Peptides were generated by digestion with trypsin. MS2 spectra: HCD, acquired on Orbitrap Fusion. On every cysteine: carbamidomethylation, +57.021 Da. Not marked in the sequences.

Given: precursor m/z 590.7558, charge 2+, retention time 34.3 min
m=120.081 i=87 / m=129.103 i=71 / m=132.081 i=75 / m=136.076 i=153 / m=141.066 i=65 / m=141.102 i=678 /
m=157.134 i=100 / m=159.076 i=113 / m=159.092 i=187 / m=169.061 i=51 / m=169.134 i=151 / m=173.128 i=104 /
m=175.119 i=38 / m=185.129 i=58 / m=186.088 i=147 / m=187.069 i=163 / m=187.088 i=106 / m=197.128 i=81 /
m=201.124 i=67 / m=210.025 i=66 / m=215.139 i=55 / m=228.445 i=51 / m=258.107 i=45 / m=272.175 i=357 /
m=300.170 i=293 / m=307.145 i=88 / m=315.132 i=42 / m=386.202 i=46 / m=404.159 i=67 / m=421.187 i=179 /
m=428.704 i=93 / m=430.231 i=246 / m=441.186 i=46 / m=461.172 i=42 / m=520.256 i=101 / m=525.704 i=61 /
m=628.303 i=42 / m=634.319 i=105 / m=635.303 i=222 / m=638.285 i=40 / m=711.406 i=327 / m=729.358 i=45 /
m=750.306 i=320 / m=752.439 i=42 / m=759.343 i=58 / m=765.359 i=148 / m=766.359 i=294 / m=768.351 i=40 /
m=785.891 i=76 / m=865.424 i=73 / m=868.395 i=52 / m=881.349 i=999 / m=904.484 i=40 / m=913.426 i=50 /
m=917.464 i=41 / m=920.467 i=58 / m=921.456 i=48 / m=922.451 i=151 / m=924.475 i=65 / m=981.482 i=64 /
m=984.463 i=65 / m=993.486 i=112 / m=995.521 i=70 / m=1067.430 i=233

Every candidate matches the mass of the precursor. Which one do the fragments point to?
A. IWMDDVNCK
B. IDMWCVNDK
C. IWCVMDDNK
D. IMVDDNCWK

Candidate A. Matched b and y ions: 8 for A, 1 for B, 4 for C and 1 for D.

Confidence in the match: very likely, 90%
Peaks accounted for:
- 307.145: y(2)
- 421.187: y(3)
- 520.256: y(4)
- 750.306: y(6)
- 881.349: y(7)
- 441.186: y(7) 2+
- 1067.430: y(8)
- 300.170: b(2)
- 129.103: y(1)-H2O
- 404.159: y(3)-NH3
- 525.704: y(8)-NH3 2+
- 272.175: a(2)
- 461.172: int MDDV
- 159.092: immonium W